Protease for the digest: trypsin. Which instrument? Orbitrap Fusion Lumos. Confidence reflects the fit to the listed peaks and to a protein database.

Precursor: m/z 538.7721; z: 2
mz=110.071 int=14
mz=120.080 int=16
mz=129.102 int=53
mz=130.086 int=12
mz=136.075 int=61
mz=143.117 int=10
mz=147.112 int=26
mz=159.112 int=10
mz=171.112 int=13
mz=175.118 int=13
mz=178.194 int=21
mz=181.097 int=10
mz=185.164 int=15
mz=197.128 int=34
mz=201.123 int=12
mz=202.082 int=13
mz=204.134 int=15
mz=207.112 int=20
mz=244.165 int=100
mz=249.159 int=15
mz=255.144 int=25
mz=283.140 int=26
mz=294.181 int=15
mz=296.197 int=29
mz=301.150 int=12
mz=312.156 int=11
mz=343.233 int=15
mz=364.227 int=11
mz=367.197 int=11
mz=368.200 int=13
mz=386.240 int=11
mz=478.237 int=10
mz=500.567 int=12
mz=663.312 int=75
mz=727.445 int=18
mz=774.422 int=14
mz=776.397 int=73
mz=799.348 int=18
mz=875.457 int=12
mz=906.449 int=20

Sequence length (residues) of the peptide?
Number of residues: 11.

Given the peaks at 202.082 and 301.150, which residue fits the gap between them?
Gap: 99.068 | Match: valine (V) | Residue mass: 99.068

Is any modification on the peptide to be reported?
None.

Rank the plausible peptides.
GGSVLGQAMEK
Conf.: 99%

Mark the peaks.
147.11 y1; 478.24 y4; 663.31 y6; 776.40 y7; 875.46 y8; 202.08 b3; 301.15 b4; 129.10 y1-H2O; 130.09 y1-NH3; 283.14 b4-H2O

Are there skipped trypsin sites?
None present.

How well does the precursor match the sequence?
The calculated m/z is 538.7739, so the error is -3.3 ppm.